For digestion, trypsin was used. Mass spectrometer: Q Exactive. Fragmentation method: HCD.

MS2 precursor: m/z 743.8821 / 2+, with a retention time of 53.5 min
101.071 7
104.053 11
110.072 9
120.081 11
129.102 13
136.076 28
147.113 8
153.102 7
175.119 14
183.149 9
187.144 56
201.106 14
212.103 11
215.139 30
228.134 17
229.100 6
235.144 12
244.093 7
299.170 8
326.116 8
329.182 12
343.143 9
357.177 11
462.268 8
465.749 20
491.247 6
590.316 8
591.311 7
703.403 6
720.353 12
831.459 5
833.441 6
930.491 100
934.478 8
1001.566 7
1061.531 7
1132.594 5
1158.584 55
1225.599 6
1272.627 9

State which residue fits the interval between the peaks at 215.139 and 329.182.
Here the gap is 114.043, a match for asparagine (N) with its residue mass of 114.043.

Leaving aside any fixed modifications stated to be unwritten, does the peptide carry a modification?
The answer is no.

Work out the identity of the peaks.
175.119 is y1, 462.268 is y4, 591.311 is y5, 720.353 is y6, 833.441 is y7, 930.491 is y8, 465.749 is y8^2+, 1061.531 is y9, 1158.584 is y10, 1272.627 is y11, 215.139 is b2, 329.182 is b3, 187.144 is a2, 201.106 is int. PM-CO, 212.103 is int. NP, 228.134 is int. LN, 229.100 is int. PM, 343.143 is int. NPM, 104.053 is immonium M

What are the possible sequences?
#1 TLNPMPIEESSIR: 0.99

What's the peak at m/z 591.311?
The identity of the m/z 591.311 peak is y5: the last 5 residues (ESSIR), charge 1+.

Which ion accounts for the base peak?
m/z 930.491 corresponds to y8, i.e. the last 8 residues (PIEESSIR), charge 1+.